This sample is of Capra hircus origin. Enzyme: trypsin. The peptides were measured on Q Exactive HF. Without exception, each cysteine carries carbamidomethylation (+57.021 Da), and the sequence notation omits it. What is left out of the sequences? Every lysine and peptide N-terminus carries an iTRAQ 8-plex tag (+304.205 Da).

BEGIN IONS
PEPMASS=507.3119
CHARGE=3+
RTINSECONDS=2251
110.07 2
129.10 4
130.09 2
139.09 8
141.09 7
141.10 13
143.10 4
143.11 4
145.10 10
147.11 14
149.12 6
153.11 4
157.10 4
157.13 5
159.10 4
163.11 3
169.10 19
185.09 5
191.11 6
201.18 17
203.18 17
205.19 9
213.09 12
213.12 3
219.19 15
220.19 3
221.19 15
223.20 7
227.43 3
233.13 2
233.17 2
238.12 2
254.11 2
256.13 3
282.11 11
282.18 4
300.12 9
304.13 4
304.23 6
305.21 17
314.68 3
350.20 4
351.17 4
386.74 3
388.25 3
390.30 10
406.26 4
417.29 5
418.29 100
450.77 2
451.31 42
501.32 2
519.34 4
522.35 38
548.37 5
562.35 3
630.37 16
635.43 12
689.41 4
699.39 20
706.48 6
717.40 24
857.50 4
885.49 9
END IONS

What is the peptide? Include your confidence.
LPDSPALAK (secure)

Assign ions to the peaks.
141.10 -> internal PA-CO, 169.10 -> internal PA, 238.12 -> internal SPA-H2O, 256.13 -> internal SPA, 300.12 -> internal PDS, 305.21 -> whole tag, 390.30 -> a1, 418.29 -> b1, 451.31 -> y1, 522.35 -> y2, 630.37 -> b3, 635.43 -> y3, 689.41 -> a4, 699.39 -> b4-H2O, 706.48 -> y4, 717.40 -> b4, 857.50 -> a6, 885.49 -> b6

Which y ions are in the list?
y1, y2, y3 and y4.